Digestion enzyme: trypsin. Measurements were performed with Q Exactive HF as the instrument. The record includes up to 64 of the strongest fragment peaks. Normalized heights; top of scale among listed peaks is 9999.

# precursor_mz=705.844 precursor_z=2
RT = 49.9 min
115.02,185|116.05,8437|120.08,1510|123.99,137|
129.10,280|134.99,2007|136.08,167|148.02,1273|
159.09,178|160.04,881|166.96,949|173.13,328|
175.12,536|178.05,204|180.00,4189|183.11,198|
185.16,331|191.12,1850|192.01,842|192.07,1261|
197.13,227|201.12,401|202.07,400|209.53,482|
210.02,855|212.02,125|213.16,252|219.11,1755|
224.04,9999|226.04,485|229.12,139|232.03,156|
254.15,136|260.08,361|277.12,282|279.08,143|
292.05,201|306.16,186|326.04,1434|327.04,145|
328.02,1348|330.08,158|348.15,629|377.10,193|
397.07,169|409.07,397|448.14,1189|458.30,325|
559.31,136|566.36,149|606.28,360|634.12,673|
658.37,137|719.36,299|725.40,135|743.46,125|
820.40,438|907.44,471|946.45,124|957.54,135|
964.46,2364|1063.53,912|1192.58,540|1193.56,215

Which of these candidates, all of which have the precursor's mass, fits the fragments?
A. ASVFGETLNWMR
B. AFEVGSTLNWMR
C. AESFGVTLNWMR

Answer: B

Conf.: 99%
Peaks accounted for: 175.12 is y1 | 306.16 is y2 | 606.28 is y4 | 719.36 is y5 | 820.40 is y6 | 907.44 is y7 | 964.46 is y8 | 1063.53 is y9 | 1192.58 is y10 | 219.11 is b2 | 348.15 is b3 | 946.45 is y8-H2O | 191.12 is a2 | 120.08 is imm. F | 159.09 is imm. W